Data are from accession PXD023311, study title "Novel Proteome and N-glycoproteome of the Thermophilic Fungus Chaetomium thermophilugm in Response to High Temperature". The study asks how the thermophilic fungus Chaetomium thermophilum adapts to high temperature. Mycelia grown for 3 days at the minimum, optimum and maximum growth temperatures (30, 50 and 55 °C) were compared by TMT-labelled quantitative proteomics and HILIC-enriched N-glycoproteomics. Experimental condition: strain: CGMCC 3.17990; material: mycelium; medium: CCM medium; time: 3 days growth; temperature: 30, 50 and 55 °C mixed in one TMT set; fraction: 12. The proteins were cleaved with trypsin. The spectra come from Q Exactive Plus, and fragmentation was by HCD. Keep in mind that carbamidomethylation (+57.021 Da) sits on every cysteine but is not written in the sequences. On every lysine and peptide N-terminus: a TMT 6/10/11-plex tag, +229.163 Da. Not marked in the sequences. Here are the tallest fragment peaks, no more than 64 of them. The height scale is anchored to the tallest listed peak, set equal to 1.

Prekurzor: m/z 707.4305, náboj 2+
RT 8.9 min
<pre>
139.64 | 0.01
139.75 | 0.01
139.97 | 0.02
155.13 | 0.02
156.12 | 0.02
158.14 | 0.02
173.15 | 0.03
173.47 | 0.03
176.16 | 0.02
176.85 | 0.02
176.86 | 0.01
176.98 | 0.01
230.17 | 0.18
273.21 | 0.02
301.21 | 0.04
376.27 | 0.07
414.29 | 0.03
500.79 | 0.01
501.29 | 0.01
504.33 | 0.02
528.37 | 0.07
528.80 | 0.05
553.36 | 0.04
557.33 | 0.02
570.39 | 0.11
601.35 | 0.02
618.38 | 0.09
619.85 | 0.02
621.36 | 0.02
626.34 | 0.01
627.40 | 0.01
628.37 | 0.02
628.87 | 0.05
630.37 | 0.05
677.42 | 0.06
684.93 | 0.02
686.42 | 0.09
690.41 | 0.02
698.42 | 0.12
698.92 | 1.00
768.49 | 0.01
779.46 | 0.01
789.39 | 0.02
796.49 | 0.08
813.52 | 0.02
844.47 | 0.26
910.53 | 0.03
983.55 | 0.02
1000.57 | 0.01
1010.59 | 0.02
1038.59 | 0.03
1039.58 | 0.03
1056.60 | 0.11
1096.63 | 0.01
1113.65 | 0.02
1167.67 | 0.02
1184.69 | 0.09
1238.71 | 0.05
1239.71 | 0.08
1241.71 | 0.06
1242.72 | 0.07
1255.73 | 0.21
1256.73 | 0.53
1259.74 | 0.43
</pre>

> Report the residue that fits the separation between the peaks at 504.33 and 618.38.
The match is asparagine (N): gap 114.05, residue mass 114.04.

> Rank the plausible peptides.
1. ALRPENQK, 0.99

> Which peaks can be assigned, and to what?
precursor-NH3^2+: 698.92
y5: 844.47
cleaved tag: 230.17
precursor-H2O^2+: 698.42
b3: 570.39
y3: 618.38
b5: 796.49
y1: 376.27
b1: 301.21
b3-NH3: 553.36
b7: 1038.59
b2: 414.29
b6: 910.53
a7: 1010.59
y2: 504.33
a1: 273.21
y3-NH3: 601.35
y7^2+: 557.33
y7: 1113.65
y6-NH3: 983.55
b5-NH3: 779.46
a5: 768.49
y6: 1000.57
y6^2+ iso1: 501.29
y7-NH3: 1096.63
y6^2+: 500.79